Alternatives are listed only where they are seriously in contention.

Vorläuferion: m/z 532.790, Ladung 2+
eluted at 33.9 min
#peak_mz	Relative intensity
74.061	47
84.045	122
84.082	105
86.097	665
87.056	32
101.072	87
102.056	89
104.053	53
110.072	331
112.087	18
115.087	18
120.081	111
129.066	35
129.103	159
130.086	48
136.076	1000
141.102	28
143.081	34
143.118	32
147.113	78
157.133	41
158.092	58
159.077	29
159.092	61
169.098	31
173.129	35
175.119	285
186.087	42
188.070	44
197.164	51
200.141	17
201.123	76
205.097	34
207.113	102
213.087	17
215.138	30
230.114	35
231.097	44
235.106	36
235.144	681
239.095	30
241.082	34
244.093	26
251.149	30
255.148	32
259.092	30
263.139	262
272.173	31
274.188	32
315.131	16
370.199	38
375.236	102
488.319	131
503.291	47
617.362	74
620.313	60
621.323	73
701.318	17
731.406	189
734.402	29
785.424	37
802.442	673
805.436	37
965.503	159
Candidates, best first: {"VYANELTVR": "99%"}
PTMs: none | Calculated monoisotopic mass: 1063.5662 Da | Intensity explained: 71% | Bond coverage: 8 of 8 | Taxon: Myxococcus xanthus | Neutral mass: 1063.565 Da
Interpreted peaks: 74.061 imm. T; 84.045 imm. E-H2O; 86.097 imm. L/I; 87.056 imm. N; 102.056 imm. E; 112.087 imm. R-NH3; 136.076 imm. Y; 158.092 y1-NH3+; 173.129 int(TV-CO); 175.119 y1+; 186.087 int(AN); 201.123 int(TV); 207.113 int(YA-CO); 215.138 int(LT); 235.106 int(YA); 235.144 a2+; 244.093 int(NE); 263.139 b2+; 274.188 y2+; 315.131 int(ANE); 375.236 y3+; 488.319 y4+; 617.362 y5+; 731.406 y6+; 802.442 y7+; 965.503 y8+

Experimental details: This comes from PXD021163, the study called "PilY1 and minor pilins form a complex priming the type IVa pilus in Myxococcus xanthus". The sample analysed here came from Myxococcus xanthus DK 1622. Conditions of this sample: strain: DK1622 derivative. Protease for the digest: trypsin. Analysis was carried out on Q Exactive.